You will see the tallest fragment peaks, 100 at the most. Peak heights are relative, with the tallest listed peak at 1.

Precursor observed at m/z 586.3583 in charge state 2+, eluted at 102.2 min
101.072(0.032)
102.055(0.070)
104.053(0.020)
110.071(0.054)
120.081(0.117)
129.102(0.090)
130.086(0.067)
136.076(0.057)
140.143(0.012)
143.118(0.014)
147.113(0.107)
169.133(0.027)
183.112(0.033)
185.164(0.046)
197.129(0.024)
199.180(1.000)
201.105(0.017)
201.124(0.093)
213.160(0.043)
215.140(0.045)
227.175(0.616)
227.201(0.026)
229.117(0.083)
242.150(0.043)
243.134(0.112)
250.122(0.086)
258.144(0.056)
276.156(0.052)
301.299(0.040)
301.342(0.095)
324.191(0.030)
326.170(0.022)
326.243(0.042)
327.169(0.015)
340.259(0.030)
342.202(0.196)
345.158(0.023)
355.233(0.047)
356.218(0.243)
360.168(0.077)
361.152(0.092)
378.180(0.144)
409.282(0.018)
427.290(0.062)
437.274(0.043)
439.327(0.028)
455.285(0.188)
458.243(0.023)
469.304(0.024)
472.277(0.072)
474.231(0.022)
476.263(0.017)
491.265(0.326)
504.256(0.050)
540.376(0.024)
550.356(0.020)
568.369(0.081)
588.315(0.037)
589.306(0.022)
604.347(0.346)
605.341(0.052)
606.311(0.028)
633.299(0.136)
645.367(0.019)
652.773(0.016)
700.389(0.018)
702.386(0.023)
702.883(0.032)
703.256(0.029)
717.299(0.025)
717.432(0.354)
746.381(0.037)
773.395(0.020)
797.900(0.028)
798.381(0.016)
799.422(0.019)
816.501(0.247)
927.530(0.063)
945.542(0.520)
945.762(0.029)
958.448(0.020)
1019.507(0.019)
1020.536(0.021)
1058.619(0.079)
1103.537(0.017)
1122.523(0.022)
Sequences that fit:
* LLEVIILQCK (prob. 0.99)
PTMs: none; Chemical formula: C54H98N12O14S; Mass error: -2.2 ppm; Explained intensity: 79%; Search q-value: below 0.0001
Ions assigned: 101.072 Imm-Q | 102.055 Imm-E | 129.102 y1-18 | 130.086 y1-17 | 147.113 y1 | 185.164 internal VI-28 | 199.180 a2 | 201.124 internal EV-28 | 213.160 internal VI | 215.140 internal LE-28 | 227.175 b2 | 229.117 internal EV | 242.150 internal LQ | 243.134 internal LE | 250.122 y2 | 324.191 internal LEV-18 | 326.243 internal VII | 340.259 internal IIL | 342.202 internal LEV | 345.158 internal LQC | 355.233 internal ILQ | 356.218 b3 | 360.168 y3-18 | 361.152 y3-17 | 378.180 y3 | 427.290 a4 | 437.274 b4-18 | 439.327 internal VIIL | 455.285 b4 | 458.243 internal ILQC | 491.265 y4 | 540.376 a5 | 550.356 b5-18 | 568.369 b5 | 604.347 y5 | 717.432 y6 | 816.501 y7 | 927.530 y8-18 | 945.542 y8 | 1058.619 y9

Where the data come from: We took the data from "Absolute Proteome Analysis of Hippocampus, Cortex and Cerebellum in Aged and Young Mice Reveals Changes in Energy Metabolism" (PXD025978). Species sampled: Mus musculus. Experimental condition: strain: C57BL/10J; extract: SDS lysate, MED FASP LysC and trypsin digest. Digest: trypsin. Recorded with HCD fragmentation (instrument: Q Exactive HF).